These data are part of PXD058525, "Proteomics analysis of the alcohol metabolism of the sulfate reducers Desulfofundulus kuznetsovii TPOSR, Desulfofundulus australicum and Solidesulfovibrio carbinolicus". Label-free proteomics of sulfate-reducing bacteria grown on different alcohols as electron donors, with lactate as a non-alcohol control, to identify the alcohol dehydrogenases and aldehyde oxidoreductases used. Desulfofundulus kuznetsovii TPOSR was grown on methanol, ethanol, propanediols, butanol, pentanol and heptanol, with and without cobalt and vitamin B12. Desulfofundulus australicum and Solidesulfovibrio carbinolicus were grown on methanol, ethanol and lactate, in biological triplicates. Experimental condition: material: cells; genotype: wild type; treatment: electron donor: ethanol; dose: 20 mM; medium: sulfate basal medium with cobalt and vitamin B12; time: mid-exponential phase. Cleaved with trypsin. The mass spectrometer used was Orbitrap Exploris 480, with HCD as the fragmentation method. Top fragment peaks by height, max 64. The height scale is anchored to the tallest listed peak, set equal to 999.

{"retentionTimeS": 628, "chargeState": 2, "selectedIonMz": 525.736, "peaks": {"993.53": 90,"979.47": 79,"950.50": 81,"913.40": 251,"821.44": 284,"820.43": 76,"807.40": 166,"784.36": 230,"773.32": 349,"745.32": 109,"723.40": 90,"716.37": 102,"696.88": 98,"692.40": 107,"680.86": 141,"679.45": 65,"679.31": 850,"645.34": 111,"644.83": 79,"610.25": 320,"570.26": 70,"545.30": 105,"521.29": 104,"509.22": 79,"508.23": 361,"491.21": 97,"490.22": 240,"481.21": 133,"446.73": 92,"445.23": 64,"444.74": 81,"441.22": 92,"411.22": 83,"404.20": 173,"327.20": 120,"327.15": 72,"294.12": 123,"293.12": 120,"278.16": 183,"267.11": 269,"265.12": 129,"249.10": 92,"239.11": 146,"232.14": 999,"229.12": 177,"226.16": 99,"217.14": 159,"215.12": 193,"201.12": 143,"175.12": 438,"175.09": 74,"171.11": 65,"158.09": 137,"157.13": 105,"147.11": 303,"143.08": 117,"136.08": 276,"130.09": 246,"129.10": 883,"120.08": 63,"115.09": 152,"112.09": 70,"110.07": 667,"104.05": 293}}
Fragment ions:
147.11: y(1)+
278.16: y(2)+
441.22: y(3)+
570.26: y(4)+
784.36: y(6)+
913.40: y(7)+
267.11: b(2)+
481.21: b(4)+
610.25: b(5)+
773.32: b(6)+
129.10: y(1)-H2O+
130.09: y(1)-NH3+
249.10: b(2)-H2O+
239.11: a(2)+
745.32: a(6)+
104.05: imm. M
110.07: imm. H
136.08: imm. Y
Best hit: HEVDEYMK, 0.99
PTMs: none | Elemental formula: C45H67N11O16S | Monoisotopic mass: 1049.4488 Da | Matched intensity: 40% | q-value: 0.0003 | Protein match: Uncharacterized protein (C3Y92_08715, A0A4V0YQS3) | Protein positions: 71-78 | Cleavage: one end was not made by the enzyme